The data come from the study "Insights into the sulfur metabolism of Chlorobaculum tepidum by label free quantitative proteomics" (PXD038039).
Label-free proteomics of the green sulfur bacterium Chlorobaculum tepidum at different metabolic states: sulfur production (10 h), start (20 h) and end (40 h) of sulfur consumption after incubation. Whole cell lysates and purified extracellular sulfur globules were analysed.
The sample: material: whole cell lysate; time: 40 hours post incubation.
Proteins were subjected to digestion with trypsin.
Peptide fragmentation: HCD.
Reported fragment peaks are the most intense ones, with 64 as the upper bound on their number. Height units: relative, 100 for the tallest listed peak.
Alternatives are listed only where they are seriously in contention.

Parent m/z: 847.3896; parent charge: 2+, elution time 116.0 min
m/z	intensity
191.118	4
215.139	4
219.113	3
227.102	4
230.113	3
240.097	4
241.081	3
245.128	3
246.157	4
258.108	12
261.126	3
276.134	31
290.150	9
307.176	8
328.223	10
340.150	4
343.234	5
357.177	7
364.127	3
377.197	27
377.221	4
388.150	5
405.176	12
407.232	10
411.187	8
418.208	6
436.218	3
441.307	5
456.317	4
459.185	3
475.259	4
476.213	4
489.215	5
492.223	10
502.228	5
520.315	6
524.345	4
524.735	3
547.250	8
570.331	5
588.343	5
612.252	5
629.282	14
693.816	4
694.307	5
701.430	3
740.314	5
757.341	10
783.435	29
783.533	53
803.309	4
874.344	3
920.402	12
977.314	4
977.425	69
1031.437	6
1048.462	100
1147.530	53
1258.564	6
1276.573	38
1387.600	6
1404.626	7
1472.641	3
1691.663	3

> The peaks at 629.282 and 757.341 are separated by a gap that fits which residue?
Spacing 128.059 -> glutamine (Q), residue mass 128.059.

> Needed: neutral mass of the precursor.
Multiplying (m/z − 1.00728) by 2 gives a neutral mass of 1692.765 Da.

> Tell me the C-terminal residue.
Arginine, written R.

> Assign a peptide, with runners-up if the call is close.
AAFQEVAGYQHDMAR
P(correct): 0.99
Also possible: none

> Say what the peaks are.
1048.462 y_9, 977.425 y_8, 1147.530 y_10, 1276.573 y_11, 276.134 internal FQ, 377.197 y_3, 629.282 y_5, 405.176 internal FQE, 258.108 internal QE, 920.402 y_7, 757.341 y_6, 492.223 y_4, 290.150 b_3, 547.250 b_5, 1404.626 y_12, 357.177 internal QEV, 1031.437 y_9-17, 1258.564 y_11-18, 1387.600 y_12-17, 418.208 b_4, 489.215 y_8(2+), 612.252 y_5-17, 694.307 y_12-17(2+), 740.314 y_6-17, 476.213 internal AFQE, 191.118 internal AF-28, 246.157 y_2, 693.816 y_12-18(2+), 240.097 internal QE-18, 230.113 internal QE-28, 219.113 internal AF, 524.735 y_9(2+)

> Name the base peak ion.
m/z 1048.462 is identified as y_9, representing the last 9 residues (AGYQHDMAR), charge 1+.

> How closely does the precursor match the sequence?
m/z calculated: 847.3912. Resulting error: -1.9 ppm.

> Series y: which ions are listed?
y2, y3, y4, y5, y6, y7, y8, y9, y10, y11 and y12.

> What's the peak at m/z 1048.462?
m/z 1048.462 represents y_9, namely the last 9 residues (AGYQHDMAR), charge 1+.